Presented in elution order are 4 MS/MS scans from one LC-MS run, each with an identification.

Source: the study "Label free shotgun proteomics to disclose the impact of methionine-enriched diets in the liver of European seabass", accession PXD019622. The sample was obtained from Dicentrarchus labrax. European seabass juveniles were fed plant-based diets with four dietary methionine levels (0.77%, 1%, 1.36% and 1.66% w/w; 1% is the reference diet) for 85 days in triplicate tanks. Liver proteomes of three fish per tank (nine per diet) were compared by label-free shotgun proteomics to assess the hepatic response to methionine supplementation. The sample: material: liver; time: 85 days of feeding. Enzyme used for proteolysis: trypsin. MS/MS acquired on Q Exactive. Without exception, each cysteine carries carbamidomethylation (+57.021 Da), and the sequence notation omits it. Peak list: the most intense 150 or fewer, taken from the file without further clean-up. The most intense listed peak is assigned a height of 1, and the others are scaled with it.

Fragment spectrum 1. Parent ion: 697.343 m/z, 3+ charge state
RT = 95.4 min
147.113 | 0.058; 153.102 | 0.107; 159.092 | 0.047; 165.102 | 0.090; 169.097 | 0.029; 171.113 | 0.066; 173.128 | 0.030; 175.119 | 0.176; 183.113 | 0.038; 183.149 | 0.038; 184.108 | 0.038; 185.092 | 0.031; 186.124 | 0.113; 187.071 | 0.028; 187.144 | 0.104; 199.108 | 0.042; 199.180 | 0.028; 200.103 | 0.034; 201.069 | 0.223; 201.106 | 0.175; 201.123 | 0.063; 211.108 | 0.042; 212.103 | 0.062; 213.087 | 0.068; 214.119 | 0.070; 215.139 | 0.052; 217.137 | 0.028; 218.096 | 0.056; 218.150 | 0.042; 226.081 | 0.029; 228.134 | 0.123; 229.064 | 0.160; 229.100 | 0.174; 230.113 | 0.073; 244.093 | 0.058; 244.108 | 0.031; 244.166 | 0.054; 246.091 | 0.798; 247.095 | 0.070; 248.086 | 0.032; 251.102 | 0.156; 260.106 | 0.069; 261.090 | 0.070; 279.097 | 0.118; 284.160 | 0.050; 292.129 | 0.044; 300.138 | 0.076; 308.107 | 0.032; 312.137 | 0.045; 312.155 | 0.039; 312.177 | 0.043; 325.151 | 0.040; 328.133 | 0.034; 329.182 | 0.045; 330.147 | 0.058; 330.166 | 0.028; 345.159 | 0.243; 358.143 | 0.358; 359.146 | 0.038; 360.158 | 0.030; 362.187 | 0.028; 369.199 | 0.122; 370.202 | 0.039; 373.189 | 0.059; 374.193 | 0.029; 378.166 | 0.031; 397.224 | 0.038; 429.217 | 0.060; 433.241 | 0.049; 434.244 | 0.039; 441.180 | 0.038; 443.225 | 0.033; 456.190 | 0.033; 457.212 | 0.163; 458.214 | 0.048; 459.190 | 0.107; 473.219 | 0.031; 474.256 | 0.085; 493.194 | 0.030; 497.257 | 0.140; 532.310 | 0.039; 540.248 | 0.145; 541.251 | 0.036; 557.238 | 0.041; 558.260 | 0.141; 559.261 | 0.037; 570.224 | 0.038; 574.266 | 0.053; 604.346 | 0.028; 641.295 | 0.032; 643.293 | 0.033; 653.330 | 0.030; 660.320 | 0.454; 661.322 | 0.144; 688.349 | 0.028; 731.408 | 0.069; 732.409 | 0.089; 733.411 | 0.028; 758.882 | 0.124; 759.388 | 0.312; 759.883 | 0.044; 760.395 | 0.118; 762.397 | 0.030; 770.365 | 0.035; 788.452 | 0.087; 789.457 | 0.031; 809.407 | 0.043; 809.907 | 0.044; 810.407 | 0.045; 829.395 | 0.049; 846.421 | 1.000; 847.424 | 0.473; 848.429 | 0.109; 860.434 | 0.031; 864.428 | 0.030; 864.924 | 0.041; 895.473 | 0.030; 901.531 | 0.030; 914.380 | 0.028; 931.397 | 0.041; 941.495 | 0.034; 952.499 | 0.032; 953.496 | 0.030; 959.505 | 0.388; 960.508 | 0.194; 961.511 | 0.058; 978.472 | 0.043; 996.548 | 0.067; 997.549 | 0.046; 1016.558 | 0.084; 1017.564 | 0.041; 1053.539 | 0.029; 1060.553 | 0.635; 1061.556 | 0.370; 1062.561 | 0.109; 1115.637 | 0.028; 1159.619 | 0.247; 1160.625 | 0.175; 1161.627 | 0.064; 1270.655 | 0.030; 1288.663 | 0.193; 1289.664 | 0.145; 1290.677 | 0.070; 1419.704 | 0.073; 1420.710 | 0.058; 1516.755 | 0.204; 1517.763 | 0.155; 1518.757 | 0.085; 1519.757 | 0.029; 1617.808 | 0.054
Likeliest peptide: MNVQTPMEVTISVYQGHR
P(correct): 99%
Monoisotopic mass: 2089.0085 Da; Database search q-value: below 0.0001; Protein's organism: Dicentrarchus labrax
Matched peaks:
TP-CO internal 171.113
VT-CO internal 173.128
y(1) 175.119
VT-H2O internal 183.113
NV-CO internal 186.124
TI-CO internal 187.144
TP internal 199.108
PM-CO internal 201.106
VT internal 201.123
QT-H2O internal 212.103
NV internal 214.119
TI internal 215.139
a(2) 218.096
VQ internal 228.134
b(2)-NH3 229.064
PM internal 229.100
QT internal 230.113
b(2) 246.091
b(2) iso1 247.095
ME internal 261.090
YQ internal 292.129
TPM-H2O internal 312.137
EVT-H2O internal 312.155
y(2) 312.177
b(3)-NH3 328.133
VQT internal 329.182
TPM internal 330.147
EVT internal 330.166
b(3) 345.159
PME internal 358.143
PME internal iso1 359.146
MEV internal 360.158
y(3) 369.199
y(3) iso1 370.202
NVQT internal 443.225
b(4)-NH3 456.190
PMEV internal 457.212
PMEV internal iso1 458.214
TPME internal 459.190
b(4) 473.219
y(4) 497.257
b(5)-NH3 557.238
PMEVT internal 558.260
PMEVT internal iso1 559.261
b(5) 574.266
y(5)-NH3 643.293
y(5) 660.320
y(5) iso1 661.322
y(13)²⁺ 758.882
y(6) 759.388
y(6) iso1 760.395
y(14)²⁺ 809.407
y(14)²⁺ iso1 809.907
y(14)²⁺ iso2 810.407
y(7)-NH3 829.395
y(7) 846.421
y(7) iso1 847.424
y(7) iso2 848.429
y(15)-H2O²⁺ 864.428
y(15)-NH3²⁺ 864.924
b(8)-NH3 914.380
b(8) 931.397
y(8)-H2O 941.495
y(8) 959.505
y(8) iso1 960.508
y(8) iso2 961.511
y(9) 1060.553
y(9) iso1 1061.556
y(9) iso2 1062.561
y(10) 1159.619
y(10) iso1 1160.625
y(10) iso2 1161.627
y(11)-H2O 1270.655
y(11) 1288.663
y(11) iso1 1289.664
y(11) iso2 1290.677
y(12) 1419.704
y(12) iso1 1420.710
y(13) 1516.755
y(13) iso1 1517.763
y(13) iso2 1518.757
y(13) iso3 1519.757
y(14) 1617.808

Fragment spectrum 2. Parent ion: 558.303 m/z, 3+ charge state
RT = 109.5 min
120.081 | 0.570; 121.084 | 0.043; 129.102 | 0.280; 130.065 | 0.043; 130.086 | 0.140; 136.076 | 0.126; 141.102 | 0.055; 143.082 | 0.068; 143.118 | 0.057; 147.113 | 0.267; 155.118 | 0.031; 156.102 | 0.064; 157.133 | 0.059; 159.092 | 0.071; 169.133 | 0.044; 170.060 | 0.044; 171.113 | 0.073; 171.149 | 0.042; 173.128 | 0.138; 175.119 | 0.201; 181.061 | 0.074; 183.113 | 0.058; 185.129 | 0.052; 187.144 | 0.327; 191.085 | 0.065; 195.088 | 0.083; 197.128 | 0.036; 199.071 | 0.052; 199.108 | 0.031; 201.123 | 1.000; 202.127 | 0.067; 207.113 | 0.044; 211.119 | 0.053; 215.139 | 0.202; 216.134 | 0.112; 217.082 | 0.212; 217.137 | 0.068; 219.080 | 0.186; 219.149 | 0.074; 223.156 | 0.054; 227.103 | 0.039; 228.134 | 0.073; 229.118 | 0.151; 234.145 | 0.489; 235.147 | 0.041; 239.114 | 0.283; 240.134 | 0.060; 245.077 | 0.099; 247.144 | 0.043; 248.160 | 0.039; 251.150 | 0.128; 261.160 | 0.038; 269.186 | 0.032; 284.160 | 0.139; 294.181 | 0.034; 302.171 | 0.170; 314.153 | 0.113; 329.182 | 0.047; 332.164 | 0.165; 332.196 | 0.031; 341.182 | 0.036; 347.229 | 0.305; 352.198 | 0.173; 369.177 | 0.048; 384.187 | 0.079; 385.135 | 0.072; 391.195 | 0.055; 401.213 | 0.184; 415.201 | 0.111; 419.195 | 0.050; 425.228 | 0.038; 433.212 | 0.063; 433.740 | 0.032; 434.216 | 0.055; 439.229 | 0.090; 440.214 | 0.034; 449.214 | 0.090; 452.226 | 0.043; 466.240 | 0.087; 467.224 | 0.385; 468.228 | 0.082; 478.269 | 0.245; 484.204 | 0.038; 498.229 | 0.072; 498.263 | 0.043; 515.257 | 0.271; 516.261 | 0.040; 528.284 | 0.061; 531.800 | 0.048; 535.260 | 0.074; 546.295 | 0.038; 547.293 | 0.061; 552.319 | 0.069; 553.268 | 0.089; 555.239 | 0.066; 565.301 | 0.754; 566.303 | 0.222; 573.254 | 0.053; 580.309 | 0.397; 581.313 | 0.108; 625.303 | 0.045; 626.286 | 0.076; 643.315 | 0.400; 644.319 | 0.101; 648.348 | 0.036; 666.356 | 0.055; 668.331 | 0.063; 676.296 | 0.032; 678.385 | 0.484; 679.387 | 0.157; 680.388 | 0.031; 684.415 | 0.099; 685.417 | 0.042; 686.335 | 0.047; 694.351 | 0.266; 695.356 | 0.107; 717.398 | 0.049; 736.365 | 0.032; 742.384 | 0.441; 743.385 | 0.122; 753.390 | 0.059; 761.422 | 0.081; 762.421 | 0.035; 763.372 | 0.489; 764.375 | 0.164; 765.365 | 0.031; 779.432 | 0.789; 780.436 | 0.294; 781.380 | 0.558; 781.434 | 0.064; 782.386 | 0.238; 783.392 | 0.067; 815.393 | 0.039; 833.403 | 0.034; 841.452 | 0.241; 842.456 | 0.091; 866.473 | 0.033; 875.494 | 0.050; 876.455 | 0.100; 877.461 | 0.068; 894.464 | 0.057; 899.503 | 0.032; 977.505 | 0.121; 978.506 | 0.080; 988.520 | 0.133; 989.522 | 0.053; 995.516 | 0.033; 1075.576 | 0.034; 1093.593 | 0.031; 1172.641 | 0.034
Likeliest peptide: DITHINSLTLSMLSK
P(correct): 99%
Monoisotopic mass: 1671.8866 Da; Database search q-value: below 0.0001; Protein's organism: Dicentrarchus labrax
Matched peaks:
y(1)-H2O 129.102
y(1)-NH3 130.086
y(1) 147.113
IT-CO internal 187.144
SM-CO internal 191.085
IT-H2O internal 197.128
a(2) 201.123
a(2) iso1 202.127
TH-CO internal 211.119
IT internal 215.139
y(2)-H2O 216.134
SM internal 219.080
HI-CO internal 223.156
IN internal 228.134
b(2) 229.118
y(2) 234.145
y(2) iso1 235.147
TH internal 239.114
HI internal 251.150
a(3) 302.171
LSM-H2O internal 314.153
LSM internal 332.164
y(3) 347.229
ITH internal 352.198
b(7)²⁺ 391.195
SMLS internal 419.195
TLSM internal 433.212
b(8)-NH3²⁺ 439.229
b(4)-H2O 449.214
HINS internal 452.226
THIN internal 466.240
b(4) 467.224
b(4) iso1 468.228
y(4) 478.269
b(9)²⁺ 498.263
b(10)-NH3²⁺ 546.295
y(5) 565.301
y(5) iso1 566.303
b(5) 580.309
b(5) iso1 581.313
a(6) 666.356
y(6) 678.385
y(6) iso1 679.387
y(6) iso2 680.388
b(6) 694.351
b(6) iso1 695.356
a(7) 753.390
y(7)-H2O 761.422
y(7)-H2O iso1 762.421
b(7)-H2O 763.372
b(7)-H2O iso1 764.375
y(7) 779.432
y(7) iso1 780.436
b(7) 781.380
y(7) iso2 781.434
b(7) iso1 782.386
b(7) iso2 783.392
a(8) 866.473
y(8)-NH3 875.494
b(8)-H2O 876.455
b(8)-H2O iso1 877.461
b(8) 894.464
b(9)-H2O 977.505
b(9)-H2O iso1 978.506
b(9) 995.516
y(10)-H2O 1075.576
y(10) 1093.593
Further peaks fit a co-eluting peptide: DEGTVALFVVQNPER (3+), giving y(1) 175.119, b(2) 245.077, y(3) 401.213, y(4) 515.257, b(6) 573.254, y(5) 643.315, b(7) 686.335, y(6) 742.384, b(8) 833.403, y(7) 841.452, y(8) 988.520, y(10) 1172.641

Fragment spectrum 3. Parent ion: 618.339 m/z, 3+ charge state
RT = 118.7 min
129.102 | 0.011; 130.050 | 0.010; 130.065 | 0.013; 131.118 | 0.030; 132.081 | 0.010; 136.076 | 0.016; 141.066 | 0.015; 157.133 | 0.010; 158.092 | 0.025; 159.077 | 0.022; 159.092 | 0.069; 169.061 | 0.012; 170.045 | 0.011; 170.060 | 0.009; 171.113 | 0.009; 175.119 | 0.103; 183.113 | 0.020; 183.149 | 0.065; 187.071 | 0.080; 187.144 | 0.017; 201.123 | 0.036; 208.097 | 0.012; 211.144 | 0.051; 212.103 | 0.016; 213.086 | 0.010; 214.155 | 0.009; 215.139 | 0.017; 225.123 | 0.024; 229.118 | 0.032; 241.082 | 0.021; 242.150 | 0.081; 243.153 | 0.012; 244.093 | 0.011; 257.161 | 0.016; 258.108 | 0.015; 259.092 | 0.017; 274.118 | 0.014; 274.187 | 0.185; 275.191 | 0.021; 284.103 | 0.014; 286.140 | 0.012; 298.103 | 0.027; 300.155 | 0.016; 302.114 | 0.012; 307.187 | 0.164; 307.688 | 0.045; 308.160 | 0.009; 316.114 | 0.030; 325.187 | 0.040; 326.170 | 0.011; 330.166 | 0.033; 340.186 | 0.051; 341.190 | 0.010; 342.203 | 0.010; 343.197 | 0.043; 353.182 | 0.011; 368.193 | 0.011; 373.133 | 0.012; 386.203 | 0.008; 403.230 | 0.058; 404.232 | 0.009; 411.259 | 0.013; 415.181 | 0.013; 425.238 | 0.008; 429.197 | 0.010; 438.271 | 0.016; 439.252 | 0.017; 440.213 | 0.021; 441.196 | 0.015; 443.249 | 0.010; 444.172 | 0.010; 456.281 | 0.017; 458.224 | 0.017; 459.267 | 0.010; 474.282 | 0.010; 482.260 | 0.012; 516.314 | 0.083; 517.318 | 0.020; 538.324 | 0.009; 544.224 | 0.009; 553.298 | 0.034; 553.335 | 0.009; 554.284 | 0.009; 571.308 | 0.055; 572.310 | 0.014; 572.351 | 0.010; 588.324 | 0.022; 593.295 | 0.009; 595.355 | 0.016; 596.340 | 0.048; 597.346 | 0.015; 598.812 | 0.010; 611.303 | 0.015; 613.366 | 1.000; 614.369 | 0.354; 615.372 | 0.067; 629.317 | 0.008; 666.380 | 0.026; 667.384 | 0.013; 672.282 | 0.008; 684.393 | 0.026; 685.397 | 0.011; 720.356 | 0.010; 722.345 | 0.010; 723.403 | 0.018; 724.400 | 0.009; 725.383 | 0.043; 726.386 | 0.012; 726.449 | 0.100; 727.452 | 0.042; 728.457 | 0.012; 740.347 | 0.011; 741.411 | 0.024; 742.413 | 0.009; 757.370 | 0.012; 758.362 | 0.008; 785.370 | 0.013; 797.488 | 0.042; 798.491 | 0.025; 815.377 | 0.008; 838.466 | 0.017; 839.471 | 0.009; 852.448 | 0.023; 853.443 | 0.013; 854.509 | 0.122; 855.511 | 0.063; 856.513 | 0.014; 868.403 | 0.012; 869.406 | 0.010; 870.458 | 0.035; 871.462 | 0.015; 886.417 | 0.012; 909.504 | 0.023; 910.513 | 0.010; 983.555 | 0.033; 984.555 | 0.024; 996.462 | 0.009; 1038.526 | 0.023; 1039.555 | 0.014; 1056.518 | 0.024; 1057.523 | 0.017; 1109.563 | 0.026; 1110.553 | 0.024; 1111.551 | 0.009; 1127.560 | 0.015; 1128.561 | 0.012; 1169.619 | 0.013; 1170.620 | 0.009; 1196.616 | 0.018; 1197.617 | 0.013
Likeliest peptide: LQTLDLGEEGAIPLEVR
P(correct): 99%
Monoisotopic mass: 1851.9942 Da; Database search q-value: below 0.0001; Protein's organism: Dicentrarchus labrax
Matched peaks:
y(1)-NH3 158.092
GE-CO internal 159.077
GE-H2O internal 169.061
LG internal 171.113
y(1) 175.119
IP-CO internal 183.149
GE internal 187.071
TL-CO internal 187.144
LD-CO internal 201.123
IP internal 211.144
a(2) 214.155
TL internal 215.139
b(2)-NH3 225.123
LD internal 229.118
EE-H2O internal 241.082
b(2) 242.150
b(2) iso1 243.153
y(2)-NH3 257.161
EGA internal 258.108
EE internal 259.092
y(2) 274.187
y(2) iso1 275.191
DLG internal 286.140
GEE-H2O internal 298.103
LGE internal 300.155
y(5)²⁺ 307.187
y(5)²⁺ iso1 307.688
GEE internal 316.114
b(3)-H2O 325.187
b(3)-NH3 326.170
TLD internal 330.166
PLE internal 340.186
PLE internal iso1 341.190
LDL internal 342.203
b(3) 343.197
GEEG internal 373.133
y(3)-NH3 386.203
y(3) 403.230
y(3) iso1 404.232
DLGE internal 415.181
LGEE internal 429.197
b(4)-H2O 438.271
b(4)-NH3 439.252
TLDL internal 443.249
b(4) 456.281
QTLD internal 458.224
y(4) 516.314
y(4) iso1 517.318
b(5)-H2O 553.298
b(5)-NH3 554.284
b(5) 571.308
b(5) iso1 572.310
y(5)-H2O 595.355
y(5)-NH3 596.340
y(5)-NH3 iso1 597.346
y(5) 613.366
y(5) iso1 614.369
y(5) iso2 615.372
b(6)-H2O 666.380
b(6)-H2O iso1 667.384
b(6) 684.393
b(6) iso1 685.397
b(7)-H2O 723.403
b(7)-H2O iso1 724.400
y(6) 726.449
y(6) iso1 727.452
y(6) iso2 728.457
b(7) 741.411
b(7) iso1 742.413
y(7) 797.488
y(7) iso1 798.491
b(8)-H2O 852.448
y(8) 854.509
y(8) iso1 855.511
y(8) iso2 856.513
b(8) 870.458
b(8) iso1 871.462
y(9) 983.555
y(9) iso1 984.555
b(10) 1056.518
b(10) iso1 1057.523
b(11) 1127.560
b(11) iso1 1128.561
y(11) 1169.619
y(11) iso1 1170.620

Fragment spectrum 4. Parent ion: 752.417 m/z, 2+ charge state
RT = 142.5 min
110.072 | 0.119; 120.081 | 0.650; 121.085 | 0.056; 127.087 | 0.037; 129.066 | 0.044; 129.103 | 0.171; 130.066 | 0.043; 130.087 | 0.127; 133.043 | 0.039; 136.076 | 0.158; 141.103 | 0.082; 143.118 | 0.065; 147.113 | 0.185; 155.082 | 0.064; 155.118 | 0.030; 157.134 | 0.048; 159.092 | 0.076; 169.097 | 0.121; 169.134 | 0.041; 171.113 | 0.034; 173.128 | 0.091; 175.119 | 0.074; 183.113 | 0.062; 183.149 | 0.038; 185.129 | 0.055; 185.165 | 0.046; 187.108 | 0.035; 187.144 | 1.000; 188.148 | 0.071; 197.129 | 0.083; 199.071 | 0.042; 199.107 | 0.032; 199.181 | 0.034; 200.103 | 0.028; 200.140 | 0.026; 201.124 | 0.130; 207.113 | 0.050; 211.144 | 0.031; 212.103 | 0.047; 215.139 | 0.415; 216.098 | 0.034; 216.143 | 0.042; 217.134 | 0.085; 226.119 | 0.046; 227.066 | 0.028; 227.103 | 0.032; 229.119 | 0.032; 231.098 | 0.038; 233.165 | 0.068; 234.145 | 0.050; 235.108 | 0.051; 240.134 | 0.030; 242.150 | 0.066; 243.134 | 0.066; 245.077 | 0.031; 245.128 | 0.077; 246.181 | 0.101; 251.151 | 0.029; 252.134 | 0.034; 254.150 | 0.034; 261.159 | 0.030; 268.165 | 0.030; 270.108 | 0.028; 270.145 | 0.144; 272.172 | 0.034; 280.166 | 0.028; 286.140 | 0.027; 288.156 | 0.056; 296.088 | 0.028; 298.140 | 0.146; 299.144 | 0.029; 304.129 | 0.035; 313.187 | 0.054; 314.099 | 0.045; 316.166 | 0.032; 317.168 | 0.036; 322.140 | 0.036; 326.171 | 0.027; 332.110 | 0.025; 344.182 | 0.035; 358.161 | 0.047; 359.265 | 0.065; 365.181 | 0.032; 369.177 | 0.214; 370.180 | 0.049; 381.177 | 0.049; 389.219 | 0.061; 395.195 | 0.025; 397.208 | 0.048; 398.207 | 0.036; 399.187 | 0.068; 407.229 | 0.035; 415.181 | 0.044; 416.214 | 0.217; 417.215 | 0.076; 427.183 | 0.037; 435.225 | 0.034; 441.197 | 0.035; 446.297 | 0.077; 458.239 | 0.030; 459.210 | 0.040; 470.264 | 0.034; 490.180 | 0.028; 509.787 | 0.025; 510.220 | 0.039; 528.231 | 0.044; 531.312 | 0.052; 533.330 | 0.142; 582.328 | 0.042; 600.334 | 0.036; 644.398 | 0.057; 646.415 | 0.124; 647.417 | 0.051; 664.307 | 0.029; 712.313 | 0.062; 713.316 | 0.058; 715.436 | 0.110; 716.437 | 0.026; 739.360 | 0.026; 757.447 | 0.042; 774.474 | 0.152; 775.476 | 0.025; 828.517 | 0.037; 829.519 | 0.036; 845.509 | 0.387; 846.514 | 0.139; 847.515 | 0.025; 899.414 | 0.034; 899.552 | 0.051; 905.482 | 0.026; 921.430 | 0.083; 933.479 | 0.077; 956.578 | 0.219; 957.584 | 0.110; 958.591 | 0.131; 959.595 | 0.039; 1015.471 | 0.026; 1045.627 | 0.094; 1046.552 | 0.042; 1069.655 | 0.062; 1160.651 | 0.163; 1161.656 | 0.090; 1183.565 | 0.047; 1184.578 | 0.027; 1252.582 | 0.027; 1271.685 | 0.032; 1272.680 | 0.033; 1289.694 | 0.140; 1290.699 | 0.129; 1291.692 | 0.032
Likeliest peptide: TLEDSLAQLSSLVK
P(correct): 99%
Monoisotopic mass: 1502.8192 Da; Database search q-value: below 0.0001; Protein's organism: Dicentrarchus labrax
Matched peaks:
y(1)-H2O 129.103
y(1)-NH3 130.087
y(1) 147.113
a(2) 187.144
a(2) iso1 188.148
b(2)-H2O 197.129
b(2) 215.139
b(2) iso1 216.143
y(2) 246.181
LAQ internal 313.187
EDS-H2O internal 314.099
b(3)-H2O 326.171
EDS internal 332.110
b(3) 344.182
LED internal 358.161
y(3) 359.265
QLSS internal 416.214
QLSS internal iso1 417.215
b(4)-H2O 441.197
y(4) 446.297
b(4) 459.210
b(5)-H2O 528.231
y(5) 533.330
y(6) 646.415
y(6) iso1 647.417
y(7)-NH3 757.447
y(7) 774.474
y(7) iso1 775.476
y(8) 845.509
y(8) iso1 846.514
y(8) iso2 847.515
y(9) 958.591
y(9) iso1 959.595
y(10) 1045.627
y(11) 1160.651
y(11) iso1 1161.656
y(12)-H2O 1271.685
y(12)-NH3 1272.680
y(12) 1289.694
y(12) iso1 1290.699
y(12) iso2 1291.692
Further peaks fit a co-eluting peptide: LSSFIGAIAIGDLVK (2+), giving b(2) 201.124, b(3) 288.156, b(4) 435.225, y(5) 531.312, y(6) 644.398, y(7) 715.436, y(8) 828.517, y(9) 899.552, y(10) 956.578, y(11) 1069.655